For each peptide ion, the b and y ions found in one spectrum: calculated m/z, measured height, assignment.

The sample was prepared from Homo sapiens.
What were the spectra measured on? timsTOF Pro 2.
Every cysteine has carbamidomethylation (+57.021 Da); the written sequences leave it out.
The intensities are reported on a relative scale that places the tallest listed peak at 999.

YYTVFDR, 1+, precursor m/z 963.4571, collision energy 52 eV
428.182|683 (b3);
437.214|707 (y3);
527.250|479 (b4);
536.283|999 (y4);
637.330|181 (y5);
674.318|245 (b5);
800.394|485 (y6)

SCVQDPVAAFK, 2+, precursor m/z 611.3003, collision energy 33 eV
347.138|390 (b3);
632.377|519 (y6);
747.404|553 (y7);
875.462|999 (y8);
974.531|372 (y9)

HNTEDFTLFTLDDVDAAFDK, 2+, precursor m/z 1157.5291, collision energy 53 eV
353.157|436 (b3);
409.208|936 (y3);
480.245|576 (y4);
482.199|392 (b4);
551.282|512 (y5);
597.226|771 (b5);
666.309|809 (y6);
744.295|658 (b6);
765.378|999 (y7);
845.342|322 (b7);
880.405|822 (y8);
958.427|354 (b8);
1105.495|215 (b9);
1108.516|215 (y10);
1206.543|171 (b10);
1209.563|487 (y11);
1356.632|544 (y12);
1469.716|266 (y13);
1549.681|677 (b13)

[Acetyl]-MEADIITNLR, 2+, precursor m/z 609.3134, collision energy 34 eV
288.203|109 (y2);
303.101|360 (b2);
374.138|447 (b3);
489.165|521 (b4);
503.294|808 (y4);
602.249|343 (b5);
616.378|999 (y5);
729.462|404 (y6);
844.489|739 (y7);
915.526|678 (y8);
1044.568|104 (y9)

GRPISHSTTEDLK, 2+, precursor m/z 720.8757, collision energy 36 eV
260.197|336 (y2);
375.224|649 (y3);
424.267|443 (b4);
511.299|383 (b5);
605.314|999 (y5);
648.358|98 (b6);
1017.485|275 (y9);
1066.528|89 (b10);
1181.555|243 (b11)

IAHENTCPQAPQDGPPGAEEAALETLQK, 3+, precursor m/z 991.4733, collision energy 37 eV
489.303|299 (y4);
610.280|999 (b11++);
727.380|754 (y14++);
731.430|809 (y6);
755.891|768 (y15++);
802.467|510 (y7);
826.351|788 (b7);
925.960|768 (y18++);
1074.034|985 (y21++);
1122.500|394 (b10);
1259.648|387 (y12)

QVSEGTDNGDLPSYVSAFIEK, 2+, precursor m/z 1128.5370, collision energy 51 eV
389.239|569 (y3);
444.209|489 (b4);
536.308|999 (y4);
607.345|649 (y5);
694.377|656 (y6);
793.445|452 (y7);
888.369|423 (b9);
1043.541|226 (y9);
1140.594|372 (y10);
1463.629|270 (b14)

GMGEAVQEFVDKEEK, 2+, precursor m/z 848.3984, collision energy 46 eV
246.091|328 (b3);
276.155|226 (y2);
375.133|346 (b4);
405.198|468 (y3);
446.170|999 (b5);
533.293|305 (y4);
545.239|214 (b6);
648.320|475 (y5);
747.388|585 (y6);
802.340|175 (b8);
894.457|575 (y7);
949.408|94 (b9);
1023.499|226 (y8);
1048.477|211 (b10);
1151.558|717 (y9);
1163.504|236 (b11);
1250.626|254 (y10);
1321.663|178 (y11);
1507.728|170 (y13);
1549.684|196 (b14)